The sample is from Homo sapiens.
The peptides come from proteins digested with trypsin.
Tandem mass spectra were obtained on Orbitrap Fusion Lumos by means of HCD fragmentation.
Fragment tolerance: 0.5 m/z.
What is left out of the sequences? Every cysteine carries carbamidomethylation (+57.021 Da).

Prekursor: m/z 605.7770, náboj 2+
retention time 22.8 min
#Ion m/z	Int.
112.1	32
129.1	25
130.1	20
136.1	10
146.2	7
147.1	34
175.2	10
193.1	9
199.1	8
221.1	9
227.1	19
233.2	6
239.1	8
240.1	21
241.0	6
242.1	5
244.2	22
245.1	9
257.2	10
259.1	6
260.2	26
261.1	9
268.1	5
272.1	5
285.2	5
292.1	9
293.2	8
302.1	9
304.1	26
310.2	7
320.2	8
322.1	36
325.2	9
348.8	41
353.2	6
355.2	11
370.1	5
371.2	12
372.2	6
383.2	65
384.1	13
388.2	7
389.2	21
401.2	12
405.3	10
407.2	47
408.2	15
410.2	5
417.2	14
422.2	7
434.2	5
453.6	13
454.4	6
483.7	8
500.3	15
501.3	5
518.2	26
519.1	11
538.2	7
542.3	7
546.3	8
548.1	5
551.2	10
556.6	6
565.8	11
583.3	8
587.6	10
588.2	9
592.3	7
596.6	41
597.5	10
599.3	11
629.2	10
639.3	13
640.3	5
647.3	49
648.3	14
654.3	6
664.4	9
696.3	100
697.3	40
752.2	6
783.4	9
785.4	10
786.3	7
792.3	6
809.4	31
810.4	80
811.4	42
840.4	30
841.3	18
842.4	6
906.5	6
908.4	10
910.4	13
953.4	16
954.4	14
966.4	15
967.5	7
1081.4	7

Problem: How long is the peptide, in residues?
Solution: Peptide length = 9 residues.

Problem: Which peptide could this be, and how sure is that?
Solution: EDK[Formyl]YEEEIK
Match confidence: probable
Runners-up: none close

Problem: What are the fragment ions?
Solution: 129.1 is y1-H2O | 136.1 is imm Y | 147.1 is y1 | 227.1 is b2-H2O | 245.1 is b2 | 260.2 is y2 | 371.2 is y3-H2O | 383.2 is b3-H2O | 389.2 is y3 | 401.2 is b3 | 500.3 is y4-H2O | 518.2 is y4 | 519.1 is y4 iso1 | 546.3 is b4-H2O | 596.6 is prec-H2O 2+ | 647.3 is y5 | 648.3 is y5 iso1 | 792.3 is y6-H2O | 810.4 is y6 | 811.4 is y6 iso1 | 966.4 is y7 | 967.5 is y7 iso1 | 1081.4 is y8

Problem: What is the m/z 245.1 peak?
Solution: m/z 245.1 represents b2, namely the first 2 residues (ED), charge 1+.